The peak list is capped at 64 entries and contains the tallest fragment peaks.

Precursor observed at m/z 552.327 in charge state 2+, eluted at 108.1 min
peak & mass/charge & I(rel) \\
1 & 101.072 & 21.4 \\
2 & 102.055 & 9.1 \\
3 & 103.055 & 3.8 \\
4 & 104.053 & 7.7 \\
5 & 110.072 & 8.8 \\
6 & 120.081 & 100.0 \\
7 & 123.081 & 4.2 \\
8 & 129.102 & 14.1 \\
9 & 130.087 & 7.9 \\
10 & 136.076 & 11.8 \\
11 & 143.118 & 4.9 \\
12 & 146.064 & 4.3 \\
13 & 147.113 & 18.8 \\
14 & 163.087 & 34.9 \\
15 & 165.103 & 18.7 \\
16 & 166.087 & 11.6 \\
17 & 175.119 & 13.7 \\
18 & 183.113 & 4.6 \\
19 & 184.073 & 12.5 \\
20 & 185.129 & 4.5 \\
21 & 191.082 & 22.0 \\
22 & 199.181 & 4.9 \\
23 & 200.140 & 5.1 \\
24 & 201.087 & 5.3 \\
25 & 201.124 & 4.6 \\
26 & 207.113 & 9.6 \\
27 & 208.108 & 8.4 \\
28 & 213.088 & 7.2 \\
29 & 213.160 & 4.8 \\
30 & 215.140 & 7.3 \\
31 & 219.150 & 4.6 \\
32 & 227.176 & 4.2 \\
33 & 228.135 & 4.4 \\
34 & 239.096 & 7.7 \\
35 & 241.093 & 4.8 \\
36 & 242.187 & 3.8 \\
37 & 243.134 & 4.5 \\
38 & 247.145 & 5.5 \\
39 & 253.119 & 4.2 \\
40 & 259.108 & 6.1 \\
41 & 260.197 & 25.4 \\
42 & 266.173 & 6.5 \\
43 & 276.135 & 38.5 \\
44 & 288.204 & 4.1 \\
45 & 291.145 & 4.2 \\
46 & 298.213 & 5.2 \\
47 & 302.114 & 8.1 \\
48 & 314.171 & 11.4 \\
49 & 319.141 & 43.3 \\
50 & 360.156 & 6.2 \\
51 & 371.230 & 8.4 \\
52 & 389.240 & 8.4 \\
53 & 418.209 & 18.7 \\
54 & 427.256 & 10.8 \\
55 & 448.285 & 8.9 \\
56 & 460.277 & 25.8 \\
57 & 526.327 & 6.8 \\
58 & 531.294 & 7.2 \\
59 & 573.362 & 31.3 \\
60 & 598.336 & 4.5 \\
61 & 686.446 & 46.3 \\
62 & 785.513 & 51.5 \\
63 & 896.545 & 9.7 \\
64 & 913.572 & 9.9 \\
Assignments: [(147.11, "y1+ +K"), (260.20, "y2+ +L"), (389.24, "y3+ +E"), (460.28, "y4+ +A"), (573.36, "y5+ +L"), (686.45, "y6+ +L"), (785.51, "y7+ +V"), (913.57, "y8+ +Q"), (191.08, "b1+ +[Carbamyl]-F"), (319.14, "b2+ +Q"), (418.21, "b3+ +V"), (531.29, "b4+ +L"), (129.10, "y1-H2O+"), (130.09, "y1-NH3+"), (242.19, "y2-H2O+"), (371.23, "y3-H2O+"), (896.55, "y8-NH3+"), (448.29, "y8-H2O++"), (302.11, "b2-NH3+"), (163.09, "a1+"), (291.15, "a2+"), (185.13, "LA internal"), (199.18, "LL-CO internal"), (200.14, "QV-CO internal"), (201.09, "AE internal"), (213.16, "VL internal"), (215.14, "EL-CO internal"), (227.18, "LL internal"), (228.14, "QV internal"), (243.13, "EL internal"), (298.21, "LLA internal"), (314.17, "LAE internal"), (427.26, "LLAE internal"), (101.07, "Q immonium"), (102.06, "E immonium"), (120.08, "F immonium")]
ID: [Carbamyl]-FQVLLAELK
Est. probability: 0.99
PTMs: carbamylation on the N-terminus
Theoretical neutral mass: 1102.6386 Da
Backbone bonds with an ion: 8 of 8
Organism: Homo sapiens
Observed mass: 1102.639 Da
Residues the ladder does not order: none

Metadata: Organism: Homo sapiens. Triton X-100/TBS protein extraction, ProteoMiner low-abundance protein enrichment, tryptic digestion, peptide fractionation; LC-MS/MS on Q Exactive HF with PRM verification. Sample conditions: material: bladder tissue; method: LC-MS/MS, Q Exactive HF. Proteolysis was carried out with trypsin. Fragmentation was done with HCD.